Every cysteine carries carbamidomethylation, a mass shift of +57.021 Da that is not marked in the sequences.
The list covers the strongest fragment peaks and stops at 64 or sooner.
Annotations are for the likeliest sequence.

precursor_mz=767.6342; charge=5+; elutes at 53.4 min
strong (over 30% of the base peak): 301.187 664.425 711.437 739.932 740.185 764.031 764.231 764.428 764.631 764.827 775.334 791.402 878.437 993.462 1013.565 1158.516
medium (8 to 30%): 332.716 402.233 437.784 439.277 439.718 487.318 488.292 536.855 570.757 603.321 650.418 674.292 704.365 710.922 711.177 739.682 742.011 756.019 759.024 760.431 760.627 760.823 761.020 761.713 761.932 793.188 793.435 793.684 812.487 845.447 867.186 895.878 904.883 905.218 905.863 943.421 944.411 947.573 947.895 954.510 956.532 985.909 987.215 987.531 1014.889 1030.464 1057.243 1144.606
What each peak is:
| m/z | ion |
|---|---|
| 488.29 | y4 |
| 603.32 | y5 |
| 704.37 | y6 |
| 791.40 | y7 |
| 878.44 | y8 |
| 439.72 | y8^2 |
| 993.46 | y9 |
| 845.45 | y23^3 |
| 1057.24 | y29^3 |
| 439.28 | b4 |
| 664.43 | b6 |
| 332.72 | b6^2 |
| 437.78 | b8^2 |
| 487.32 | b9^2 |
| 536.86 | b10^2 |
| 650.42 | b12^2 |
| 867.19 | b24^3 |
| 904.88 | b25^3 |
| 947.57 | b26^3 |
| 985.91 | b27^3 |
| 764.03 | p-17^5 |
| 764.23 | p-17^5 13C |
| 764.43 | p-17^5 13C2 |
| 764.63 | p-17^5 13C3 |
| 905.22 | b25^3 13C |
Putative peptide: RGPKPKPLVVQVPTFARRSNVLTGLQDSSTDNRAK as its M+1 isotope (confidence 90%)
Share of listed intensity explained: 46%
Order not fixed by the main ion series: R1-K4, P5-K6, P7-L8, Q11-V12, P13-G24, N32-K35

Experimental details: Sample organism: Homo sapiens. Sample conditions: strain: U2OS; treatment: untreated; time: 0 h; extract: His10-SUMO-2 conjugate purification (denaturing). The sample was digested using trypsin. Frag. method: HCD.